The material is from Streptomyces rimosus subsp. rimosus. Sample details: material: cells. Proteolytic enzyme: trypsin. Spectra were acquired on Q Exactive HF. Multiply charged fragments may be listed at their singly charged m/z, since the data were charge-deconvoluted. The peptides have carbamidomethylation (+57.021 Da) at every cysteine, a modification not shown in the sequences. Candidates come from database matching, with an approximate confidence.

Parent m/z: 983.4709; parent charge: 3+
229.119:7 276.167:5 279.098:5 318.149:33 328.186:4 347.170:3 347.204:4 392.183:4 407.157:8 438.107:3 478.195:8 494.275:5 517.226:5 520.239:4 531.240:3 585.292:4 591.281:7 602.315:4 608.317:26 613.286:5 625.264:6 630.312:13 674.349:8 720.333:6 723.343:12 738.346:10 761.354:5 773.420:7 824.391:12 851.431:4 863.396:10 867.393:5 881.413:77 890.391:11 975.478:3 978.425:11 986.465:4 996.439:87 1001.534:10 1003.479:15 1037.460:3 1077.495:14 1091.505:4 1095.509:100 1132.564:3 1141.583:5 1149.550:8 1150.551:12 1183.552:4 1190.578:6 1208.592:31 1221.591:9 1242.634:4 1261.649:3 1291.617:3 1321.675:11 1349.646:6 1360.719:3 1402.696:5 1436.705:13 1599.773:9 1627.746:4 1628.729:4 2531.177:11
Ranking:
  LDSTNVMELFAQYDLIVDGTDNFATR | near certain
PTMs: none; Theoretical neutral mass: 2947.3910 Da; Precursor mass error: -0.0 ppm; Bonds covered: 21 of 25; Source protein: Adenylyltransferase/sulfurtransferase MoeZ (moeZ, A0ABY3Z0B4); Position in protein: 153-178; Taxon: Streptomyces rimosus; Measured neutral mass: 2947.391 Da; Residues whose order the peaks leave open: L1-D2, S3-N5, T25-R26
Peaks accounted for:
  229.119 b2
  276.167 y2
  279.098 internal YD
  328.186 internal IVD
  347.170 internal FAQ
  347.204 y3
  392.183 internal YDL
  407.157 internal QYD
  478.195 internal AQYD
  494.275 y4
  520.239 internal QYDL
  531.240 b5
  602.315 a6
  608.317 y5
  613.286 b6-NH3
  630.312 b6
  723.343 y6
  761.354 b7
  824.391 y7
  863.396 y8-H2O
  881.413 y8
  890.391 b8
  975.478 a9
  978.425 y9-H2O
  996.439 y9
  1003.479 b9
  1077.495 y10-H2O
  1095.509 y10
  1150.551 b10
  1190.578 y11-H2O
  1208.592 y11
  1221.591 b11
  1321.675 y12
  1349.646 b12
  1436.705 y13
  1599.773 y14
  1627.746 b14